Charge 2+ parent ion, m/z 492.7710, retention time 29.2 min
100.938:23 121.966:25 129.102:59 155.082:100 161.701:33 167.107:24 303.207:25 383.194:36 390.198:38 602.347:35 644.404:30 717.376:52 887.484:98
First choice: PGIDVLENK
Match confidence: firm
Molecular formula: C43H73N11O15; Calculated monoisotopic mass: 983.5288 Da; Intensity explained: 72%; From protein: Phosphoglycerate kinase (pgk, A0A4V1GMC8); Location: 387-395; Taxon: Eubacterium maltosivorans; Precursor neutral mass: 983.527 Da; Order taken from the database: V5-L6, E7-K9
Peak annotations: 129.102 -> y1-H2O, 155.082 -> b2, 383.194 -> b4, 390.198 -> y3, 602.347 -> y5, 717.376 -> y6, 887.484 -> y8

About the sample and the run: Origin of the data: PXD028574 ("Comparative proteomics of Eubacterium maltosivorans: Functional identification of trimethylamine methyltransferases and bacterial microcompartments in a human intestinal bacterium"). Species: Eubacterium maltosivorans. Digested with trypsin. Which instrument and fragmentation? Orbitrap Exploris 480 and HCD.